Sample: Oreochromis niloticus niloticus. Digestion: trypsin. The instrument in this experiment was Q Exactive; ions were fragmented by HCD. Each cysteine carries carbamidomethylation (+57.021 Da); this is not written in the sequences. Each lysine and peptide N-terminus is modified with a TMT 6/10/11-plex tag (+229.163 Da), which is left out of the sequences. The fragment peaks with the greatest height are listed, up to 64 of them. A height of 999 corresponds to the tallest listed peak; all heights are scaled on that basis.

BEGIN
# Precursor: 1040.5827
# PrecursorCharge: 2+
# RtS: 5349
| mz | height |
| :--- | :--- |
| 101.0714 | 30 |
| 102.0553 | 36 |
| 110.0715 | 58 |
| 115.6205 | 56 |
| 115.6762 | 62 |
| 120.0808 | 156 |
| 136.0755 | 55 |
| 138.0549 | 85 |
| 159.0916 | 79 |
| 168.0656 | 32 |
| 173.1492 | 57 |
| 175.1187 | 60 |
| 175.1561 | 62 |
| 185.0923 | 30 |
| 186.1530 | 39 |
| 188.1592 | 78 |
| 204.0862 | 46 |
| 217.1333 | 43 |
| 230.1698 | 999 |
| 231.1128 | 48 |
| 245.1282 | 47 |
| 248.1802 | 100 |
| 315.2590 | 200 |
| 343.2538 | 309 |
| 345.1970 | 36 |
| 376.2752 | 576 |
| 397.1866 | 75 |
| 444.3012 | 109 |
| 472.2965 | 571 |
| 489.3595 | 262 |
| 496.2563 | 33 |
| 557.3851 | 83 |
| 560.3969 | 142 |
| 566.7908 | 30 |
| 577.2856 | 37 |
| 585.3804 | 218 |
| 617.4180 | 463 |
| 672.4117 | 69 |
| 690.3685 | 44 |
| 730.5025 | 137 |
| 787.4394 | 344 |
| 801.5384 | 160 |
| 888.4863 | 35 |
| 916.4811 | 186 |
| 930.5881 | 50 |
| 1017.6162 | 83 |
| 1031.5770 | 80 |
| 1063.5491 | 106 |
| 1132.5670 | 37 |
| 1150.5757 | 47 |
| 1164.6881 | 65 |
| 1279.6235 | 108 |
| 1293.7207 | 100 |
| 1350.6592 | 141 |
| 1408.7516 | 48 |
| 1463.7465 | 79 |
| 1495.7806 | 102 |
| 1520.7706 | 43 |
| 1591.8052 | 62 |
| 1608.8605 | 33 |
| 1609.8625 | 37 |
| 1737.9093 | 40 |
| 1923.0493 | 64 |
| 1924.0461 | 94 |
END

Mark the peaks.
  376.2752 y1
  489.3595 y2
  560.3969 y3
  617.4180 y4
  730.5025 y5
  801.5384 y6
  930.5881 y7
  1017.6162 y8
  1164.6881 y9
  1293.7207 y10
  1408.7516 y11
  1495.7806 y12
  1608.8605 y13
  1737.9093 y14
  343.2538 b1
  472.2965 b2
  585.3804 b3
  672.4117 b4
  787.4394 b5
  916.4811 b6
  1063.5491 b7
  1150.5757 b8
  1279.6235 b9
  1350.6592 b10
  1463.7465 b11
  1520.7706 b12
  1591.8052 b13
  1132.5670 b8-H2O
  315.2590 a1
  444.3012 a2
  557.3851 a3
  888.4863 a6
  1031.5770 p-H2O++
  102.0553 imm E
  120.0808 imm F
  230.1698 cleaved tag
  1609.8625 y13 isotope

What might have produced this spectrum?
#1 LEISDEFSEAIGALK: 0.99

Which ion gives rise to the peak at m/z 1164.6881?
Peak m/z 1164.6881 -> y9: the last 9 residues (FSEAIGALK), charge 1+.

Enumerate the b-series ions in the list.
b1, b2, b3, b4, b5, b6, b7, b8, b9, b10, b11, b12 and b13.